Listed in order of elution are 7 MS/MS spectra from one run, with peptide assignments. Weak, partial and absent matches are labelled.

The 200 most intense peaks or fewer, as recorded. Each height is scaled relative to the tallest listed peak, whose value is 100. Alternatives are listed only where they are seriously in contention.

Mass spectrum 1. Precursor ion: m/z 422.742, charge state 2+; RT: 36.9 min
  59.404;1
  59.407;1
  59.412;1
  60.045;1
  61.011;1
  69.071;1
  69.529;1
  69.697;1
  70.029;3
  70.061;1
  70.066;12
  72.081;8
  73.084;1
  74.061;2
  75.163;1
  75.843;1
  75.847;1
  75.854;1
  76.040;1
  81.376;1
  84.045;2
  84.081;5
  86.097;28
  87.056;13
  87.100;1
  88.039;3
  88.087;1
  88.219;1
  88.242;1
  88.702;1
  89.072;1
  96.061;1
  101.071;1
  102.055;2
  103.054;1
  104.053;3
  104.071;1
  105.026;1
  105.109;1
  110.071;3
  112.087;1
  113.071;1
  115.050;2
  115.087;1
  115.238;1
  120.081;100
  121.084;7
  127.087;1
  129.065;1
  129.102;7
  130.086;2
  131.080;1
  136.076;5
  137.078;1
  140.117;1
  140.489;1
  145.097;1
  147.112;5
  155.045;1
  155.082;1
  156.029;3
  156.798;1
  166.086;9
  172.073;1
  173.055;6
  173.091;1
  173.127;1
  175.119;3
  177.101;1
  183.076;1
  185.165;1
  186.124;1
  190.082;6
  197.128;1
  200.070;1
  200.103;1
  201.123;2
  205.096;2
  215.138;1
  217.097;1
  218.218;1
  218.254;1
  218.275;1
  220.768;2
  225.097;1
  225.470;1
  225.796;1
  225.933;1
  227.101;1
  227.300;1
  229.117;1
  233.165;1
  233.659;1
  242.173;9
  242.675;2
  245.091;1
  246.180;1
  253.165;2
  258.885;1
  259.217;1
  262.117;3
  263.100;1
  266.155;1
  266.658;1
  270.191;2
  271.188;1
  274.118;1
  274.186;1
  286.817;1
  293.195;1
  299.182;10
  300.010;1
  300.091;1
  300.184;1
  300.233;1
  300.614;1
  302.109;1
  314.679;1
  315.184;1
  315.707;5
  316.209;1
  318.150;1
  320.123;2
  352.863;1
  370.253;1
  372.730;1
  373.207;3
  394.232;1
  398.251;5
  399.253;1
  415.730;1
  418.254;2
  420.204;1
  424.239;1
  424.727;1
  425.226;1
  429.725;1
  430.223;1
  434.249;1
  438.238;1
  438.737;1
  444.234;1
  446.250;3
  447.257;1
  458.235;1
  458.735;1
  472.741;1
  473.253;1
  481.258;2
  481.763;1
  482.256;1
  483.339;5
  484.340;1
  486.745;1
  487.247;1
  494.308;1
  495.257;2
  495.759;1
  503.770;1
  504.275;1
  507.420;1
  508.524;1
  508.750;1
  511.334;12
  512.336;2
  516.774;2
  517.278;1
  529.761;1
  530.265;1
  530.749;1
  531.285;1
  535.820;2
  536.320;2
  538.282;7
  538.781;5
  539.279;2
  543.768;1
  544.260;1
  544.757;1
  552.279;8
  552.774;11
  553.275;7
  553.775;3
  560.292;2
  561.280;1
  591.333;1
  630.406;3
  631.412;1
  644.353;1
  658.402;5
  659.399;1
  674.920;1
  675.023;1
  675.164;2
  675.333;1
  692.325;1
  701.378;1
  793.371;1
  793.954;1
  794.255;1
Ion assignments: -
Proposed sequence: unidentified

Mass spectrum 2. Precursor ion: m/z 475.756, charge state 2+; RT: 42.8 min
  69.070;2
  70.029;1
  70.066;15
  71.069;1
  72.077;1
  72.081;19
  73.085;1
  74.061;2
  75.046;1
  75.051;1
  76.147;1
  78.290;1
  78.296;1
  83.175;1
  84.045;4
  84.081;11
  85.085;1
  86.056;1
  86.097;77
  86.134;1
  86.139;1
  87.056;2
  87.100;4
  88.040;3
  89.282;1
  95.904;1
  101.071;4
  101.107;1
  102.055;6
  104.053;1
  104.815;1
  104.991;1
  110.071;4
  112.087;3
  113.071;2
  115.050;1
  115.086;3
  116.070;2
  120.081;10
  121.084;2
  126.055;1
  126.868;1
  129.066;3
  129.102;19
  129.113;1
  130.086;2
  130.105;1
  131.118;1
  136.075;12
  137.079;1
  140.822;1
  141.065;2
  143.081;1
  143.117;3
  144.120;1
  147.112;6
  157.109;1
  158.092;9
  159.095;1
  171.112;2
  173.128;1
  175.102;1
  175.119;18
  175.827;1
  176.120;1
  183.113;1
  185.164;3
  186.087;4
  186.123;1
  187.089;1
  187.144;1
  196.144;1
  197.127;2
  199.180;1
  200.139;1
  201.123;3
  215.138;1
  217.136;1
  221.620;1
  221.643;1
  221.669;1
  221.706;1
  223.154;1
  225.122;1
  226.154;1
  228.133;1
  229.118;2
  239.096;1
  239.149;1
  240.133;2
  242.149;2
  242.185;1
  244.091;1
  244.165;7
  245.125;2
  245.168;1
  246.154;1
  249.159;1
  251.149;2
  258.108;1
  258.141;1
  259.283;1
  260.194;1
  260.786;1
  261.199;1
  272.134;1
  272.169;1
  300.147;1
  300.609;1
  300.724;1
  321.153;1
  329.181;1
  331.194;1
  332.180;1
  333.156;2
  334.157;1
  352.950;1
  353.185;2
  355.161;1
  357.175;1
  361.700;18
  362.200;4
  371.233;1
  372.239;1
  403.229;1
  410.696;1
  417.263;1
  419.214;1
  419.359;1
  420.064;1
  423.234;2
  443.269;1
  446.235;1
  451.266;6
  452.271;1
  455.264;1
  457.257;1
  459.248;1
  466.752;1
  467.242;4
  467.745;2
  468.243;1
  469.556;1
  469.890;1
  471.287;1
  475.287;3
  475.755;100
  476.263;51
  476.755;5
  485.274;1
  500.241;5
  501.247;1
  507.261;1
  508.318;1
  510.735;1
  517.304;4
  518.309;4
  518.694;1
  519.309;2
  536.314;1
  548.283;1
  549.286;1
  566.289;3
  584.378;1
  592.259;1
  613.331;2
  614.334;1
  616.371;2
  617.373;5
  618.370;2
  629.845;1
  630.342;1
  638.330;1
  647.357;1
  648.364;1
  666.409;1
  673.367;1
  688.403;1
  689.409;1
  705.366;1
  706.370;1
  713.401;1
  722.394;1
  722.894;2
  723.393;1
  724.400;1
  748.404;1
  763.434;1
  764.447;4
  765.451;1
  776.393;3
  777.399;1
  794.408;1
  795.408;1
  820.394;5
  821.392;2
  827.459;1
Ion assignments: -
Proposed sequence: no reliable match

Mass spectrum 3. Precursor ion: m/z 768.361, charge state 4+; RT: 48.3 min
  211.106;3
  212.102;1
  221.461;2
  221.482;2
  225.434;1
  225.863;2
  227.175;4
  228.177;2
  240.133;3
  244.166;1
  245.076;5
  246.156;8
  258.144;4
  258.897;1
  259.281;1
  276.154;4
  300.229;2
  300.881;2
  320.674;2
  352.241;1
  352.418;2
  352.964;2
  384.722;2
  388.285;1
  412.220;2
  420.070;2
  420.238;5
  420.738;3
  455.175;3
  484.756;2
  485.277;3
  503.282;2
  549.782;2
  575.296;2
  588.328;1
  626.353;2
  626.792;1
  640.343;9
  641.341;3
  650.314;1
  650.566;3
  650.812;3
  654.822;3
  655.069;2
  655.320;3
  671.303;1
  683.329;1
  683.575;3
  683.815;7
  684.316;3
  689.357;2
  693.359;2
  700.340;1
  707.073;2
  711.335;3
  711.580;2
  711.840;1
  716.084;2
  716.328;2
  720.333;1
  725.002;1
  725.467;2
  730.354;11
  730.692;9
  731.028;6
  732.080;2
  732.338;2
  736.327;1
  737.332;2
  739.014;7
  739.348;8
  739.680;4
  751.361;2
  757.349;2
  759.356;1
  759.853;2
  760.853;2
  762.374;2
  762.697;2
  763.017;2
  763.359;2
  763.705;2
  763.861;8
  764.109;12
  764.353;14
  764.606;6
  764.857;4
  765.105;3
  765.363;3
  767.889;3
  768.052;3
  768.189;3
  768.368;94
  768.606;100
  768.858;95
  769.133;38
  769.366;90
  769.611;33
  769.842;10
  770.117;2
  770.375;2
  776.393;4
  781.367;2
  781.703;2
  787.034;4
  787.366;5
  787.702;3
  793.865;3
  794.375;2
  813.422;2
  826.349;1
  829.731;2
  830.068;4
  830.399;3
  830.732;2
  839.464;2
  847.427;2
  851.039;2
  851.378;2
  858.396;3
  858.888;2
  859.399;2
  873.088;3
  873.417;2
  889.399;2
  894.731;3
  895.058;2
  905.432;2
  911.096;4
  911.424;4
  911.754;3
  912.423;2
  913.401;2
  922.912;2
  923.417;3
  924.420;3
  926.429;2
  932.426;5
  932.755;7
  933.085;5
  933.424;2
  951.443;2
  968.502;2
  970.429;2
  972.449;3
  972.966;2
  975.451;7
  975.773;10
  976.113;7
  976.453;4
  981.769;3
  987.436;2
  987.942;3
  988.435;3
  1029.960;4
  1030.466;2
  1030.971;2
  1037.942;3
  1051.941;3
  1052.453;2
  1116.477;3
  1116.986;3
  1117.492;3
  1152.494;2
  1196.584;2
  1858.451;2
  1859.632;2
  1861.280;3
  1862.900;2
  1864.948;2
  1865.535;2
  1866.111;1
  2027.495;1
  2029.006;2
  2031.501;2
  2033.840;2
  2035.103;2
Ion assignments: -
Proposed sequence: none found

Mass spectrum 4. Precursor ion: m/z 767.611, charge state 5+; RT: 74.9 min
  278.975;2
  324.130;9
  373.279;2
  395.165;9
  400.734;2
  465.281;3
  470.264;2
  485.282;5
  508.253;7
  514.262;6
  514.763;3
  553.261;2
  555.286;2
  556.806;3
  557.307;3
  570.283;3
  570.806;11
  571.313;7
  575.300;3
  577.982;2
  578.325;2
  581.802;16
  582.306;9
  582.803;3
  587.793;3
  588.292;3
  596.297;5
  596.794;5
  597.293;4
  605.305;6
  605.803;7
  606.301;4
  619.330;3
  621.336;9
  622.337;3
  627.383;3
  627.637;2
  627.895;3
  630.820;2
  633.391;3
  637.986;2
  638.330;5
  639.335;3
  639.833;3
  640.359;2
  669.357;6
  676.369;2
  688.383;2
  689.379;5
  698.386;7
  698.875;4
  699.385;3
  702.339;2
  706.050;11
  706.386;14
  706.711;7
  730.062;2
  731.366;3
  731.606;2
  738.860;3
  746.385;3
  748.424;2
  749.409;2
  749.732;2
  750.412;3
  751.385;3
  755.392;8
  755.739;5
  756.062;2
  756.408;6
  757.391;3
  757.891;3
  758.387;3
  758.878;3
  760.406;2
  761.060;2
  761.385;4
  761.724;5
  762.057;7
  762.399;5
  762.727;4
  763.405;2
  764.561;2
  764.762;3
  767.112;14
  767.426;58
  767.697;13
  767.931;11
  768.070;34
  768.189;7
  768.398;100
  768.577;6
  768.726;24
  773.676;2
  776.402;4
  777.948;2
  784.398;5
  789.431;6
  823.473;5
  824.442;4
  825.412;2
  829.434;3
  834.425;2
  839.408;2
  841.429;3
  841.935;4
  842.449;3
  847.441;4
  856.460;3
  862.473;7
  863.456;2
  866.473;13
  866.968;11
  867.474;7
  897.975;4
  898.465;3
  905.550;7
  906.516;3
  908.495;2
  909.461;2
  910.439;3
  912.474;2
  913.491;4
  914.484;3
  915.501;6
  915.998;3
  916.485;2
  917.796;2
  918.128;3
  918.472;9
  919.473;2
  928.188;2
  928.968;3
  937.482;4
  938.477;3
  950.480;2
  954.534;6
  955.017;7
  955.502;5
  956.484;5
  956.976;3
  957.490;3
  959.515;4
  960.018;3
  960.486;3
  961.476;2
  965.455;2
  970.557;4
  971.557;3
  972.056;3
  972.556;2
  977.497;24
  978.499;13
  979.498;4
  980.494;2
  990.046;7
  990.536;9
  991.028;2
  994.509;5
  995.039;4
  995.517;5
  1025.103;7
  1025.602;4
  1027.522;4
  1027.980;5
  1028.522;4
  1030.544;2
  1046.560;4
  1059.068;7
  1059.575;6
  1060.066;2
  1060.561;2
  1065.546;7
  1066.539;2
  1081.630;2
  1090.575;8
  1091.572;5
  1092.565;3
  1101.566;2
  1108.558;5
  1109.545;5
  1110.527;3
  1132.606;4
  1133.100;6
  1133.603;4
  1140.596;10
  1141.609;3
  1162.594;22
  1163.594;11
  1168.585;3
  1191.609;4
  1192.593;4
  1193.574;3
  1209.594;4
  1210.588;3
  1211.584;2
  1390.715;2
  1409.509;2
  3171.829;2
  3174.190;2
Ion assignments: -
Proposed sequence: unknown
A peptide near this m/z would explain some peaks: DAHALIYKDLPFETLEVEAK (3+), giving 324.13 = b(3), 395.17 = b(4), 508.25 = b(5), 575.30 = y(5), 621.34 = b(6), 688.38 = y(6), 784.40 = b(7), 789.43 = y(7), 918.47 = y(8), 1027.52 = b(9), 1065.55 = y(9), 1162.59 = y(10), 1390.72 = y(12)

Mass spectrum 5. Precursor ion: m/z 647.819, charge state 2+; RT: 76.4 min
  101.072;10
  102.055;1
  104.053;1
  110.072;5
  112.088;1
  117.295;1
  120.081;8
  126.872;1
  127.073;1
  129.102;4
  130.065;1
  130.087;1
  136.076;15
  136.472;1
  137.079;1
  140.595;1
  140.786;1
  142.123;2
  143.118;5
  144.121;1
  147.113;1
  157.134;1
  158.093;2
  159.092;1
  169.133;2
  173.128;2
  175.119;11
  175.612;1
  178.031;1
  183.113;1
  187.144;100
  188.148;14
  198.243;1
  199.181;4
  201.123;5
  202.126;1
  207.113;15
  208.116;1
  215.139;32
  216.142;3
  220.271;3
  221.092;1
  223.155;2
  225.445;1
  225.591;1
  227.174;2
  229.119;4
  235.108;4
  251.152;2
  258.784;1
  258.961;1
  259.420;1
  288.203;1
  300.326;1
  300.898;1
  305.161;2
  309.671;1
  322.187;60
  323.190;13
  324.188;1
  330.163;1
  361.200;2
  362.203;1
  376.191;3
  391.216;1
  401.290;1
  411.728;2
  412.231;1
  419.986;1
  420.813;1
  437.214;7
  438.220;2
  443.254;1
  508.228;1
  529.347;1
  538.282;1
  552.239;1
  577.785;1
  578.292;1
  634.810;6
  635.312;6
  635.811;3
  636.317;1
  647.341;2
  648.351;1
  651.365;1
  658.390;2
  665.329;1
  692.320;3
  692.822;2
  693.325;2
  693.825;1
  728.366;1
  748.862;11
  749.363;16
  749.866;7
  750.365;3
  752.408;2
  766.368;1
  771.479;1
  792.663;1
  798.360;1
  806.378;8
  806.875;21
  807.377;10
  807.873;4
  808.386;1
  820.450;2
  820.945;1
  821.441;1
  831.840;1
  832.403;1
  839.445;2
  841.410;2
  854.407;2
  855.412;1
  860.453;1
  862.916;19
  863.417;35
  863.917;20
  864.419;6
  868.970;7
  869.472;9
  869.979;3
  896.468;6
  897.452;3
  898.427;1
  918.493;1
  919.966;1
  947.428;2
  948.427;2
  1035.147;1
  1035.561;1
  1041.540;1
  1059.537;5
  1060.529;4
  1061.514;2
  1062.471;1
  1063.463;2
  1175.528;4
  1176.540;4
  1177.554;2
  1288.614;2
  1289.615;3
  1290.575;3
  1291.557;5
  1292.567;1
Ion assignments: -
Proposed sequence: unassigned

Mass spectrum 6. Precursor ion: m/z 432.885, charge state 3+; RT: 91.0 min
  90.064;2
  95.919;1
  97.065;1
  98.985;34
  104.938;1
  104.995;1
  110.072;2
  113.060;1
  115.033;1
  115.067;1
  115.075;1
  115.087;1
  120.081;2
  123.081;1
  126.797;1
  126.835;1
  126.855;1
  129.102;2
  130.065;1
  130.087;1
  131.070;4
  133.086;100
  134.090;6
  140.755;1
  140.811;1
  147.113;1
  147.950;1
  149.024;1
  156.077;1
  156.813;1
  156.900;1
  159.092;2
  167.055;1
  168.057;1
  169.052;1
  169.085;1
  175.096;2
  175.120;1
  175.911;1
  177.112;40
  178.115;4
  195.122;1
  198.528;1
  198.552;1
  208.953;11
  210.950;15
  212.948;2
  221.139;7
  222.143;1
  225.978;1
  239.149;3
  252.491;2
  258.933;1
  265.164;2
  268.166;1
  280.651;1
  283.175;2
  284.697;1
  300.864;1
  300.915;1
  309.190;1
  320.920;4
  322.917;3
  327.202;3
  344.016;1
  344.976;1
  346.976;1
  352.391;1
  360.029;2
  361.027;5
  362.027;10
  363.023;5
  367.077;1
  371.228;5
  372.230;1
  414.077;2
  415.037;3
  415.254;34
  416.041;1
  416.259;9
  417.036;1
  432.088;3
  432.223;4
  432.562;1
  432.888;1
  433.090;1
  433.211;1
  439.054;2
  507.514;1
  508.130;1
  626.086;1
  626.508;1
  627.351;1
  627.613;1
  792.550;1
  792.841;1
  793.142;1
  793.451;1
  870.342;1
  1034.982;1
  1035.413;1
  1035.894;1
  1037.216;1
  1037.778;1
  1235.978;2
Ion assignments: -
Proposed sequence: no confident match

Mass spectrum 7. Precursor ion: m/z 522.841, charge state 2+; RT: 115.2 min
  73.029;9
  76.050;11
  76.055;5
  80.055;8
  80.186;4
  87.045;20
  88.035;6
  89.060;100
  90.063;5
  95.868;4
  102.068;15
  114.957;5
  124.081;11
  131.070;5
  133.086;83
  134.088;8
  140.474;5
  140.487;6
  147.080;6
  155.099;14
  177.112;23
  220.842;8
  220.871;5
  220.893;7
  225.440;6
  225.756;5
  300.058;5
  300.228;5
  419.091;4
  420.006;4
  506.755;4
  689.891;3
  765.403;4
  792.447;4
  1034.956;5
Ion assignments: -
Proposed sequence: unassigned

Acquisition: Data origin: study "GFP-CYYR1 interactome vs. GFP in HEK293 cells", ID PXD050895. Sample species: Homo sapiens. The sample: strain: HEK293; material: cell lysate; extract: GFP-Trap affinity pull-down. Digestion: trypsin. Acquisition details: instrument Q Exactive HF-X, fragmentation HCD.